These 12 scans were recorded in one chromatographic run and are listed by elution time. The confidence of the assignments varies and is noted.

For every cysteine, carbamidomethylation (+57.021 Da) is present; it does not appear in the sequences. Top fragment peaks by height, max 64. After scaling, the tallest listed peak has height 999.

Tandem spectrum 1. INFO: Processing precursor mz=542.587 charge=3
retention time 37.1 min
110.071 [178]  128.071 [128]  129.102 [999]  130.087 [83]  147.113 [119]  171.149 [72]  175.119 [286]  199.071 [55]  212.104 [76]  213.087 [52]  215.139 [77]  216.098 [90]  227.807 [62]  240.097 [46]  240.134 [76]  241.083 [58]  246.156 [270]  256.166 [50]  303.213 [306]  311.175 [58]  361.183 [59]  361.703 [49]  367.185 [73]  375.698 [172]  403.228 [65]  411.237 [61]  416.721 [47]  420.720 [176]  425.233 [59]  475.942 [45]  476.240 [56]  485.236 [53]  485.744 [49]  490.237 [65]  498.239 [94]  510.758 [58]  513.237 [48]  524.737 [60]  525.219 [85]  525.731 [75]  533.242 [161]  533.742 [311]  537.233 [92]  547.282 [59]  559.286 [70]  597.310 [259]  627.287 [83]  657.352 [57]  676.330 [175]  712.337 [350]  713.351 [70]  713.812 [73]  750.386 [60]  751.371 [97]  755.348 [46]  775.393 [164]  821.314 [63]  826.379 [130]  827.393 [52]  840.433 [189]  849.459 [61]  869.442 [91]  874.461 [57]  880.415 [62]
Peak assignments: y(1)-H2O = 129.10, y(1)-NH3 = 130.09, y(1) = 147.11, y(6)-H2O^2 = 367.19, y(4) = 537.23, y(11)^2 = 713.81, y(6) = 751.37, y(7) = 880.42
Matches:
* AKCEEKETLTCEK, 0.90
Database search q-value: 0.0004

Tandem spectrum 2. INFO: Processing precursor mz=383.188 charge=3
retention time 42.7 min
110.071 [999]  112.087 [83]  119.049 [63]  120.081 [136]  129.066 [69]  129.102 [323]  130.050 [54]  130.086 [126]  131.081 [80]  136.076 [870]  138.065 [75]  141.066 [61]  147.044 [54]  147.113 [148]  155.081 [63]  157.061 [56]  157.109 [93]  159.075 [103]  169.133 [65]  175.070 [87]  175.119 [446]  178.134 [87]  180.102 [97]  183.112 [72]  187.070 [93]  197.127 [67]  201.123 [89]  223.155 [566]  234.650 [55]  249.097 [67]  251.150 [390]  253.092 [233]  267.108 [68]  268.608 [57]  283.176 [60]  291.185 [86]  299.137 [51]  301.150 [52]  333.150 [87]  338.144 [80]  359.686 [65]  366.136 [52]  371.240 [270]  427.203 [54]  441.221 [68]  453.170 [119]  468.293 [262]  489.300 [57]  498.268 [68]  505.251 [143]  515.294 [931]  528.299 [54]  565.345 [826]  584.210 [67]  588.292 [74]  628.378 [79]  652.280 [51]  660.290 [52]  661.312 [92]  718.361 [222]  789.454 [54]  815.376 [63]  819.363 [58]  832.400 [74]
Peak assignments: Imm-R-NH3 = 112.09, y(1)-H2O = 129.10, y(1)-NH3 = 130.09, y(1) = 147.11, a(2) = 201.12, y(6)^2 = 359.69, y(3) = 489.30, y(6) = 718.36, b(8) = 815.38, y(7) = 832.40
Matches:
* IDSNGGDRWK, 0.90
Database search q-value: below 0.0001 | Source protein: F-box only protein 6 (Fbxo6, Q9QZN4)

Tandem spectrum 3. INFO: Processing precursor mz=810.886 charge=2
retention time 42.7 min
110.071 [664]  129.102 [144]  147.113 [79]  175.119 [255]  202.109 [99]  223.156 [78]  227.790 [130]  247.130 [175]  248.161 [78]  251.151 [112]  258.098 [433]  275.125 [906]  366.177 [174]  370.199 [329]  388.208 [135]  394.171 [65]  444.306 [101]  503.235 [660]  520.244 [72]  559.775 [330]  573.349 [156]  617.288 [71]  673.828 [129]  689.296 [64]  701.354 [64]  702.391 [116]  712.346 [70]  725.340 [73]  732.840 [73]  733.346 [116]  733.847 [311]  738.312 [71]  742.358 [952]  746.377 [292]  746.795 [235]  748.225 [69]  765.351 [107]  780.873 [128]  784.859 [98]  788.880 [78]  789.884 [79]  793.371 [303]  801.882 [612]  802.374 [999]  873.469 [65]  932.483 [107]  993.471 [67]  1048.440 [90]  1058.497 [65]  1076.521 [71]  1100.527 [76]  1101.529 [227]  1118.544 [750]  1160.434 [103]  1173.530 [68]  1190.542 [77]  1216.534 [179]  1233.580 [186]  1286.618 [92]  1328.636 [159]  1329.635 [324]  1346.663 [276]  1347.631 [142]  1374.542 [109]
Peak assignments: Imm-H = 110.07, y(1) = 175.12, internal HL-CO = 223.16, a(2) = 247.13, internal HL = 251.15, b(2) = 275.13, internal HLD = 366.18, b(3)-H2O = 370.20, b(3) = 388.21, y(3) = 444.31, b(4) = 503.24, y(9)^2 = 559.78, y(4) = 573.35, y(10)^2 = 617.29, y(11)^2 = 673.83, b(6) = 689.30, y(5) = 702.39, y(12)-H2O^2 = 733.35, y(12)-NH3^2 = 733.85, y(12)^2 = 742.36, precursor-H2O^2 = 801.88, precursor-NH3^2 = 802.37, y(7) = 932.48, b(9) = 1048.44, y(9)-H2O = 1100.53, y(9)-NH3 = 1101.53, y(9) = 1118.54, y(10)-NH3 = 1216.53, y(10) = 1233.58, y(11)-H2O = 1328.64, y(11)-NH3 = 1329.64, y(11) = 1346.66
Matches:
* HHLDGETEEERIR, 0.99
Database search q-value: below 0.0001 | Source protein: Glutathione S-transferase Mu 1 (Gstm1, P10649)

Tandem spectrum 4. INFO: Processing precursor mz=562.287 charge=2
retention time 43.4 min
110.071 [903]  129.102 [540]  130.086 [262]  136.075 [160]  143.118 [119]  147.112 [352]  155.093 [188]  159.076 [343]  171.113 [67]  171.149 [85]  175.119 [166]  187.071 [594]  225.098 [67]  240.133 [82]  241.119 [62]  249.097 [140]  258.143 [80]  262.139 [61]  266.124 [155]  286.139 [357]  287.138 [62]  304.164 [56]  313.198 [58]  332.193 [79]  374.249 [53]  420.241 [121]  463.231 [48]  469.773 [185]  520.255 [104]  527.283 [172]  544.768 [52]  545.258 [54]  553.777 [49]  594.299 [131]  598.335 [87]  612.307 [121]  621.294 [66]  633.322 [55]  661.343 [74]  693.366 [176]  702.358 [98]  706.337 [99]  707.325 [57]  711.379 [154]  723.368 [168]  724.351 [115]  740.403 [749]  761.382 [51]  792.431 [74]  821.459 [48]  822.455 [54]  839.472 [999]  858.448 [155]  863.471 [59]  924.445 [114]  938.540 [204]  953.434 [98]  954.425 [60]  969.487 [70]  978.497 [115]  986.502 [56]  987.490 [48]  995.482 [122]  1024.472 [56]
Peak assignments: Imm-Y = 136.08, y(1) = 175.12, precursor-NH3^2 = 553.78, y(5) = 633.32, y(6) = 761.38, y(7) = 924.45, y(8) = 995.48
Matches:
* KAYQEELSR, 0.90
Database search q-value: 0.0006 | Source protein: TRIO and F-actin-binding protein (Triobp, Q99KW3)

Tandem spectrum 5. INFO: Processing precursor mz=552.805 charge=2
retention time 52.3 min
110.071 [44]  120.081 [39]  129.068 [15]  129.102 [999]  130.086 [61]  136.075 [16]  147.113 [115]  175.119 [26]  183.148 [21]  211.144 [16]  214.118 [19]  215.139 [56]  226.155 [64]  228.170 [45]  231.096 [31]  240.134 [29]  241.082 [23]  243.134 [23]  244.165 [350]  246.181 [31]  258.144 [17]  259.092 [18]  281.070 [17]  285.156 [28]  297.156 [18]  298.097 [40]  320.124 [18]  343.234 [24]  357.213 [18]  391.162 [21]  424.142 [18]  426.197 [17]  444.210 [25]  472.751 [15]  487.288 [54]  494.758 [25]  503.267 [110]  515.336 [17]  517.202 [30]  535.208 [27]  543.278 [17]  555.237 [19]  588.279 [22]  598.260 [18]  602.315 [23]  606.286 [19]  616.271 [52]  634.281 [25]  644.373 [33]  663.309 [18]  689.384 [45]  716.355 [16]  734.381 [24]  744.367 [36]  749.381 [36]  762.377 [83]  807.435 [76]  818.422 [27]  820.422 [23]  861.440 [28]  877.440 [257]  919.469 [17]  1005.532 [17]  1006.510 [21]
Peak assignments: Imm-F = 120.08, y(1)-H2O = 129.10, y(1)-NH3 = 130.09, y(1) = 147.11, b(2)-NH3 = 211.14, y(2)-H2O = 226.16, b(2) = 228.17, y(2) = 244.17, internal FDG = 320.12, y(3) = 343.23, internal GAFD = 391.16, y(5) = 487.29, y(10)-NH3^2 = 494.76, y(10)^2 = 503.27, y(6) = 602.32, a(8) = 734.38, b(8)-H2O = 744.37, y(7) = 749.38, b(8) = 762.38, y(8) = 820.42, b(9) = 861.44, y(9) = 877.44, y(10) = 1005.53
Matches:
* VKGAFDGSVPK, 0.99
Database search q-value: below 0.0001 | Source protein: AHNAK nucleoprotein (Ahnak, E9Q616)
Likely interfering peptide: IEENSLKEEESTEGEKEVK (4+, m/z 552.52): b(2) = 243.13, y(2) = 246.18, y(6) = 689.38, y(7) = 818.42, y(8) = 919.47, y(9) = 1006.51

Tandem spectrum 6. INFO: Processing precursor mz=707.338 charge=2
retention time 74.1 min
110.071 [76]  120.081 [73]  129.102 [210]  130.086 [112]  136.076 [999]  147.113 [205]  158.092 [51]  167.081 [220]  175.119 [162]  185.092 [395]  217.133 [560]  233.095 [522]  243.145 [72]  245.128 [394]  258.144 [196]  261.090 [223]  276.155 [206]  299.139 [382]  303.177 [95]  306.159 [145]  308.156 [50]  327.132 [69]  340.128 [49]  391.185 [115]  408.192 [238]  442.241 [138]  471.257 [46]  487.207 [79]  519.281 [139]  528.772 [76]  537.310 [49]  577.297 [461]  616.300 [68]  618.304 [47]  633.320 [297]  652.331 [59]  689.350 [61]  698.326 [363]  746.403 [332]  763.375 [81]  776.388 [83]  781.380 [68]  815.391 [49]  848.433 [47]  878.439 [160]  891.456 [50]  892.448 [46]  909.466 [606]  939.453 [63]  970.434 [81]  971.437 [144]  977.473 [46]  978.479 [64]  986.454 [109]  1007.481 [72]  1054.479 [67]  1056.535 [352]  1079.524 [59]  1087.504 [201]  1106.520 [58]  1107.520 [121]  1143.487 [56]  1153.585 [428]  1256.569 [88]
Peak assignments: Imm-F = 120.08, y(1)-H2O = 129.10, y(1)-NH3 = 130.09, Imm-Y = 136.08, y(1) = 147.11, internal PF-CO = 217.13, a(2) = 233.10, internal NK = 243.15, internal PF = 245.13, y(2)-H2O = 258.14, b(2) = 261.09, y(2) = 276.16, y(5)-H2O^2 = 308.16, b(3)-H2O = 340.13, y(3) = 391.19, internal PFY = 408.19, internal INKD = 471.26, y(4) = 519.28, y(8)^2 = 528.77, y(9)^2 = 577.30, y(5) = 633.32, y(6) = 746.40, y(7)-H2O = 891.46, y(7)-NH3 = 892.45, y(7) = 909.47, y(8) = 1056.54, y(9) = 1153.59
Matches:
* EMPFYINKDEK, 0.99
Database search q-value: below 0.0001 | Source protein: R86 (Serpinb9b, Q9DAV6)
Likely interfering peptide: YYTGNYDQYVK (2+, m/z 707.32): b(2) = 327.13, y(5) = 652.33, y(6) = 815.39, y(8) = 986.45, y(9) = 1087.50

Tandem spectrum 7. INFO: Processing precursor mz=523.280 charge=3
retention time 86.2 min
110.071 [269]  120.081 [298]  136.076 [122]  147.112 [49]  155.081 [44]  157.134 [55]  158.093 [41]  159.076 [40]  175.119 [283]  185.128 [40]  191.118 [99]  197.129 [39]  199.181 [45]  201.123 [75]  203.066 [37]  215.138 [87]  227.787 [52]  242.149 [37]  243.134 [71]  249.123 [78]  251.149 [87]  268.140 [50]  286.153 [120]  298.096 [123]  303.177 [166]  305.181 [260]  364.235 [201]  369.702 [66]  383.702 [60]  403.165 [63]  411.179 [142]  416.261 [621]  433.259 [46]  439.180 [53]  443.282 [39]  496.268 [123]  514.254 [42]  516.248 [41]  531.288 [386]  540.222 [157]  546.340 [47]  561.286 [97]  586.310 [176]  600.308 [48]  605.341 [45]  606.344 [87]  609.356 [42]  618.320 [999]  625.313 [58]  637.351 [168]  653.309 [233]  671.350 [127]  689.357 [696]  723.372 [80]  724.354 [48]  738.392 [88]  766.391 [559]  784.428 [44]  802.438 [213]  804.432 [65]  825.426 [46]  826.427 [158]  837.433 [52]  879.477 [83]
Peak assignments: Imm-H = 110.07, internal LA-CO = 157.13, y(1)-NH3 = 158.09, internal AS = 159.08, y(1) = 175.12, internal LA = 185.13, a(2) = 199.18, internal SD = 203.07, internal LE-CO = 215.14, internal IQ = 242.15, internal LE = 243.13, internal LH = 251.15, y(2)-NH3 = 286.15, internal HC = 298.10, y(2) = 303.18, b(3) = 364.24, b(6)^2 = 383.70, internal CLE = 403.17, internal LHC = 411.18, y(3) = 416.26, internal CLEL = 516.25, y(4) = 531.29, internal HCLE = 540.22, y(5)-H2O = 600.31, a(5) = 609.36, y(5) = 618.32, b(5) = 637.35, y(6)-H2O = 671.35, y(6) = 689.36, a(6) = 738.39, b(6) = 766.39, y(7)-H2O = 784.43, y(7) = 802.44, b(7) = 879.48
Matches:
* ILHCLELASDIQR, 0.99
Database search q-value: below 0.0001 | Source protein: Biliverdin reductase A (Blvra, Q9CY64)

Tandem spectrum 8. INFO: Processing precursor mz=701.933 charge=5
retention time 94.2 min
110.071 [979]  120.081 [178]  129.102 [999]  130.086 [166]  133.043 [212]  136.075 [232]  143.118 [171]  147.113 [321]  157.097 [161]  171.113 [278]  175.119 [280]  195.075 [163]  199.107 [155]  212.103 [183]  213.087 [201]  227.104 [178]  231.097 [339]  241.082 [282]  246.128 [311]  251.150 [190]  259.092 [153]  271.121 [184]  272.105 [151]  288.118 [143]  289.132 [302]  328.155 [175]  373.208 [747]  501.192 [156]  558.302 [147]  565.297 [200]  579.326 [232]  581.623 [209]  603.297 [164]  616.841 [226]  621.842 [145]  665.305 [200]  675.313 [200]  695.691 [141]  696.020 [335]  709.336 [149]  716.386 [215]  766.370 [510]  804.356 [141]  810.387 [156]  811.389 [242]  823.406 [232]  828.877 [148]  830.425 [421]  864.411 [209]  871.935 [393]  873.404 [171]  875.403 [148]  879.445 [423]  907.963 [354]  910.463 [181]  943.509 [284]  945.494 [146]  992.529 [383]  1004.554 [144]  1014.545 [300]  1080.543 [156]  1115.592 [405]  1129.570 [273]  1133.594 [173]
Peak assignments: Imm-H = 110.07, Imm-F = 120.08, y(1)-H2O = 129.10, y(1)-NH3 = 130.09, Imm-Y = 136.08, y(1) = 147.11, internal PT-CO = 171.11, internal PT = 199.11, internal PN = 212.10, internal EP = 227.10, a(2) = 231.10, b(2)-H2O = 241.08, internal IH = 251.15, b(2) = 259.09, internal ESA = 288.12, y(3) = 373.21, internal PNSSD = 501.19, y(9)^2 = 565.30, y(15)^3 = 581.62, y(5) = 603.30, y(10)^2 = 621.84, y(14)^2 = 823.41, y(15)^2 = 871.94, y(7) = 879.45, y(8) = 992.53
Matches:
* EESPTELESAHHPFTAPNSSDIHLLYTEPEK, 0.90
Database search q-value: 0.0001 | Source protein: Aspartate--tRNA ligase, mitochondrial (Dars2, Q8BIP0)
Likely interfering peptide: CKTDAVEALTALNHYQIR (3+, m/z 701.69): y(1) = 175.12, b(2) = 289.13, y(4) = 579.33, b(6) = 675.31, y(5) = 716.39, b(7) = 804.36, y(6) = 830.43, y(7) = 943.51, y(8) = 1014.55, y(9) = 1115.59

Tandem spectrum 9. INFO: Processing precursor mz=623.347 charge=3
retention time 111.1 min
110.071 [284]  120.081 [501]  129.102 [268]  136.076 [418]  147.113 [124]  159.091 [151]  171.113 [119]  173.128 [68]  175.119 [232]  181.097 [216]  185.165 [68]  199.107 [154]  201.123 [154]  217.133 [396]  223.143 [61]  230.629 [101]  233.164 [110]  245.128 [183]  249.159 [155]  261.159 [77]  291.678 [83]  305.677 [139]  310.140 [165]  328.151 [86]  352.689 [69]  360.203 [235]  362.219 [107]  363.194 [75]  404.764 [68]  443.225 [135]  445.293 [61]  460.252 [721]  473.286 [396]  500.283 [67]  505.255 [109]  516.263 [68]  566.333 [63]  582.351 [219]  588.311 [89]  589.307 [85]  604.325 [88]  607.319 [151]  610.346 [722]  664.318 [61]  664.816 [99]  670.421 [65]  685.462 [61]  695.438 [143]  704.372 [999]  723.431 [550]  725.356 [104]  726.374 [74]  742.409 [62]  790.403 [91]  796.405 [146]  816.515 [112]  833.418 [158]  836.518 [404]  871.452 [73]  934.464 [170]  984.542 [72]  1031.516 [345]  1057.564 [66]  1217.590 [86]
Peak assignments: Imm-H = 110.07, Imm-W = 159.09, y(1) = 175.12, y(2)-NH3 = 245.13, y(6)^2 = 352.69, y(8)^2 = 473.29, y(6) = 704.37
Matches:
* IHMQVWKKLQNSISR, 0.40

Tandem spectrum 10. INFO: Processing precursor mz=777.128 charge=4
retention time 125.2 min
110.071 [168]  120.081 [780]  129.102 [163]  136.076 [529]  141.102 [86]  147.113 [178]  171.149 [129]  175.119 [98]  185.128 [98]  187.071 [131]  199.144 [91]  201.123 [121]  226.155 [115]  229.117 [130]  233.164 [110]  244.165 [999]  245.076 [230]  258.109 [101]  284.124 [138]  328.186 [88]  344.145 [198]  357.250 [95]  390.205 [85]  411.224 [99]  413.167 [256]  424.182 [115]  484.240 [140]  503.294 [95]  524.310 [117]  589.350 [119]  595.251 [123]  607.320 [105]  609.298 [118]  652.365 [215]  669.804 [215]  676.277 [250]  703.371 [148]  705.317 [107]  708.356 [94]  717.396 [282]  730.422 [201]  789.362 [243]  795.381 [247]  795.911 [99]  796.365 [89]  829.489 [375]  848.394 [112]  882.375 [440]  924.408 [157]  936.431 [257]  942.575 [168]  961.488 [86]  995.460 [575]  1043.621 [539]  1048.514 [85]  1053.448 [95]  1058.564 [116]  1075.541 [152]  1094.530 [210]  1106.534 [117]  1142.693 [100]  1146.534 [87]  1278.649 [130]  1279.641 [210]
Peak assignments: Imm-H = 110.07, y(1)-H2O = 129.10, Imm-Y = 136.08, y(1) = 147.11, b(2) = 187.07, y(2)-H2O = 226.16, y(2) = 244.17, internal DAA = 258.11, internal DVI = 328.19, internal VED = 344.15, y(3) = 357.25, b(6) = 607.32, b(12)^2 = 669.80, b(13)^2 = 705.32, y(6) = 717.40, b(8) = 882.38, b(9) = 995.46, y(9) = 1058.56, b(10) = 1094.53, y(11) = 1278.65
Matches:
* ADVIHACDIVEDAAIAYGYNNIQMTLPK, 0.90
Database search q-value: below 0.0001 | Source protein: Phenylalanine--tRNA ligase beta subunit (Farsb, Q9WUA2)
Likely interfering peptide: IPEALAGPPNDFGLFLSDDDPK (3+, m/z 776.72): b(4) = 411.22, b(5) = 524.31, b(7) = 652.37, y(6) = 676.28, y(7) = 789.36, y(8) = 936.43, b(11) = 1075.54, y(10) = 1106.53

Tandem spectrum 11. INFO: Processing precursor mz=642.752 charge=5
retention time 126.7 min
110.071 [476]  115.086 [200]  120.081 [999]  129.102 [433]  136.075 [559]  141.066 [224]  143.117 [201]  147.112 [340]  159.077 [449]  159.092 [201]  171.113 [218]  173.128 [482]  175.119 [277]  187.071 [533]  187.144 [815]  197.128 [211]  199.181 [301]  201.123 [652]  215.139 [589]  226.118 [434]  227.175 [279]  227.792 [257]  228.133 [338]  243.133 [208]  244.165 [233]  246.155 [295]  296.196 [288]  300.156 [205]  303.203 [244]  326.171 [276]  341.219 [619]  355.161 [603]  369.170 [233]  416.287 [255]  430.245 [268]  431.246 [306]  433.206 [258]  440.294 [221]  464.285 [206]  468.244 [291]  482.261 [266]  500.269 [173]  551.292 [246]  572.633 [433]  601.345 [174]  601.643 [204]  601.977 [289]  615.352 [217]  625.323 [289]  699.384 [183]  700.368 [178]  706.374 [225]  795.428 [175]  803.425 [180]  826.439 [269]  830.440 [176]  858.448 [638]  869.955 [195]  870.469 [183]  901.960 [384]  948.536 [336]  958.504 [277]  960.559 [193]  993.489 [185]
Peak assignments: Imm-H = 110.07, Imm-F = 120.08, y(1)-H2O = 129.10, y(1) = 147.11, a(2) = 159.08, b(2) = 187.07, y(5)^3 = 201.12, b(3) = 300.16, internal PQE = 355.16, y(4) = 464.29, internal IPQE = 468.24, b(5)-H2O = 482.26, b(5) = 500.27, y(14)^3 = 572.63, y(5) = 601.35, y(15)^3 = 601.64, y(15)^3+i = 601.98, y(14)^2 = 858.45, b(23)^3 = 870.47, y(15)^2 = 901.96, y(8) = 948.54, y(16)^2 = 958.50
Matches:
* GELSIIPQEITLLSPCLHM[Oxidation]LPHLHFGLK, 0.90
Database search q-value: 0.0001 | Source protein: Lysine--tRNA ligase (Kars1, Q99MN1)

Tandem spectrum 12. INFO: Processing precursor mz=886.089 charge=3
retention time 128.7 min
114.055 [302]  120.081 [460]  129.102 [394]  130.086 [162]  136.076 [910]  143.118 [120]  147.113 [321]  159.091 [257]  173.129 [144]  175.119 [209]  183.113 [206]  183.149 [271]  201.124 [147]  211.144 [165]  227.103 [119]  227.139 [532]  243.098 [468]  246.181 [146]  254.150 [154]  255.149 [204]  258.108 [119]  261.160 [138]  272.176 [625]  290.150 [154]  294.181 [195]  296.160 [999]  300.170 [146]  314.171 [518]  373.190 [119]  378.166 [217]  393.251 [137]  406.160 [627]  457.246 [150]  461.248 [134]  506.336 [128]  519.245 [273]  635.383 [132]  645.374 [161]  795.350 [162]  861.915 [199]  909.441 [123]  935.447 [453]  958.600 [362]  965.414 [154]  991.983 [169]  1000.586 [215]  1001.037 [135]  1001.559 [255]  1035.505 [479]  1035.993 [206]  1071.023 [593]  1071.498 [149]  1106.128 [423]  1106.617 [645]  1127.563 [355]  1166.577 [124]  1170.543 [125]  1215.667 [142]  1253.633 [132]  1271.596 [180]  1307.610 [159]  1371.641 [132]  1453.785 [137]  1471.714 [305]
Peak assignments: Imm-F = 120.08, y(1)-H2O = 129.10, y(1)-NH3 = 130.09, y(1) = 147.11, y(2) = 246.18, y(15)^2 = 861.92, y(16)^2 = 935.45, y(18)^2 = 1035.51, y(10) = 1166.58
Matches:
* DTEQIAEFLEQSVKDSCEGLMVK, 0.90
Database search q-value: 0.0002 | Source protein: DNA ligase 1 (Lig1, P37913)

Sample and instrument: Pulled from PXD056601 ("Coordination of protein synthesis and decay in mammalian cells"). organism=Mus musculus. Digestion protease: trypsin. Instrument: Orbitrap Exploris 480 (fragmentation by HCD).